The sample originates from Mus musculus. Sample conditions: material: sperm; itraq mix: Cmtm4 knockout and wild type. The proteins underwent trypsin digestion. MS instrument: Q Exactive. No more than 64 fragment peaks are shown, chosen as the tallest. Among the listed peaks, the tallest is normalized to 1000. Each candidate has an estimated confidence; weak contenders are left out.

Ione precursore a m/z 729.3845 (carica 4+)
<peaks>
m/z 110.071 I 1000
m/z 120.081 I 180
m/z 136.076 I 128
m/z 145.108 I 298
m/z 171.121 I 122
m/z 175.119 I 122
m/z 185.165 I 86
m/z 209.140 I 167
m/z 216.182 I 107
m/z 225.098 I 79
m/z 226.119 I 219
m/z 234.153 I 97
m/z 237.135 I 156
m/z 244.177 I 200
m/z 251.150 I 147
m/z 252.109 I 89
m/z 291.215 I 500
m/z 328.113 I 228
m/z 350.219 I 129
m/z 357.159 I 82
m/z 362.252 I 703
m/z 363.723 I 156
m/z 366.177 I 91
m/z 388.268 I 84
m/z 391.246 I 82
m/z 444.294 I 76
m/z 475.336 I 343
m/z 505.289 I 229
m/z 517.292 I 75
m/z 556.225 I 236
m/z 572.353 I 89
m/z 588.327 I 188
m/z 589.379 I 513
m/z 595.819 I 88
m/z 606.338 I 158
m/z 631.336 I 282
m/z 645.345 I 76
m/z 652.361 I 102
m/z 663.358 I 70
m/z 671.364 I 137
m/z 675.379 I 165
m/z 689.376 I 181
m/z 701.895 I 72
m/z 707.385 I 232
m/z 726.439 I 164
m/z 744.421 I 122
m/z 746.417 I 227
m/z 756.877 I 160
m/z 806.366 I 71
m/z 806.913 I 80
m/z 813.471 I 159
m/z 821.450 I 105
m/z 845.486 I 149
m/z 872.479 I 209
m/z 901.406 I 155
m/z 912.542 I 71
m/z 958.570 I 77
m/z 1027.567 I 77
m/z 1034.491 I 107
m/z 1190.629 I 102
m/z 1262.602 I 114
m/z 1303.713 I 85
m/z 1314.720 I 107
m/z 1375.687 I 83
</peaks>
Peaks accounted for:
m/z 291.215: y(1) +K[iTRAQ4plex]
m/z 362.252: y(2) +A
m/z 475.336: y(3) +I
m/z 589.379: y(4) +N
m/z 726.439: y(5) +H
m/z 363.723: y(5)(2+)
m/z 813.471: y(6) +S
m/z 912.542: y(7) +V
m/z 1027.567: y(8) +D
m/z 1190.629: y(9) +Y
m/z 595.819: y(9)(2+)
m/z 1303.713: y(10) +I
m/z 652.361: y(10)(2+)
m/z 701.895: y(11)(2+) +V
m/z 244.177: b(1) +[iTRAQ4plex]-V
m/z 391.246: b(2) +F
m/z 505.289: b(3) +N
m/z 606.338: b(4) +T
m/z 707.385: b(5) +T
m/z 1034.491: b(8) +PDD
m/z 1262.602: b(10) +LD
m/z 1375.687: b(11) +L
m/z 756.877: b(12)(2+) +H
m/z 572.353: y(4)-17
m/z 588.327: b(4)-18
m/z 689.376: b(5)-18
m/z 216.182: a(1)
m/z 209.140: internal-HV-28
m/z 225.098: internal-SH
m/z 237.135: internal-HV
m/z 251.150: internal-LH
m/z 252.109: internal-HN
m/z 328.113: internal-PDD
m/z 350.219: internal-LHV
m/z 366.177: internal-DLH
m/z 556.225: internal-PDDLD
m/z 110.071: H immonium
m/z 120.081: F immonium
m/z 136.076: Y immonium
m/z 145.108: whole tag
Top candidate: [iTRAQ4plex]-VFNTTPDDLDLHVIYDVSHNIAK[iTRAQ4plex] (prob. 0.99)
Modified residues: an iTRAQ 4-plex tag on the N-terminus and an iTRAQ 4-plex tag on K23
Precursor error: -0.9 ppm
Intensity explained: 73%
Bonds covered: 19 of 22
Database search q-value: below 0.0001
Source protein: RNA-splicing ligase RtcB homolog (Rtcb, Q99LF4)
Species: Mus musculus
Residues whose order the peaks leave open: P6-D8, L9-D10